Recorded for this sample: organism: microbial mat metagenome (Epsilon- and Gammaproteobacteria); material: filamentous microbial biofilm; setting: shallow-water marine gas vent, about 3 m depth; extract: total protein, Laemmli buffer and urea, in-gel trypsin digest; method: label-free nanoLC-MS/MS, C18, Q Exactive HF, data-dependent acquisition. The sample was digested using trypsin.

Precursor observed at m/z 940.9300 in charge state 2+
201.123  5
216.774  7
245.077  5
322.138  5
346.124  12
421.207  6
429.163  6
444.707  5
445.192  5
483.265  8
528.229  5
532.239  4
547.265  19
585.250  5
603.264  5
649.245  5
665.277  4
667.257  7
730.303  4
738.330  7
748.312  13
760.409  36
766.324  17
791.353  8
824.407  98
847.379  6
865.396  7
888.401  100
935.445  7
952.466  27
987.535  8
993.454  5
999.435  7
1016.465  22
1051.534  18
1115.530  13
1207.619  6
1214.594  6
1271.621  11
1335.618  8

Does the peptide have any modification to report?
Yes, this peptide carries oxidation on M12 and oxidation on M15.

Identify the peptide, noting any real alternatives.
VTDETGYVQPPM[Oxidation]PQM[Oxidation]R
How sure: 0.99

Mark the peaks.
ion	m/z
y7	888.401
y7-CH4SO	824.407
y8-CH4SO	952.466
y8	1016.465
y4	547.265
y9-CH4SO	1051.534
b7	766.324
y9	1115.530
b7-H2O	748.312
internal TDE	346.124
y11-CH4SO	1271.621
y11	1335.618
y4-CH4SO	483.265
y6	791.353
a7	738.330
y8-NH3	999.435
b8	865.396
y10-CH4SO	1214.594
b8-H2O	847.379
internal TGYV	421.207
b6	603.264
internal TGY	322.138
b2	201.123
b5-H2O	528.229
b4	445.192
b9	993.454
b6-H2O	585.250
internal DE	245.077

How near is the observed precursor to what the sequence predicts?
The error is +0.5 ppm, given a calculated m/z of 940.9295.

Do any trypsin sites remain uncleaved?
No missed sites.

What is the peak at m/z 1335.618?
It is y11 at m/z 1335.618: the last 11 residues (GYVQPPMPQMR), charge 1+.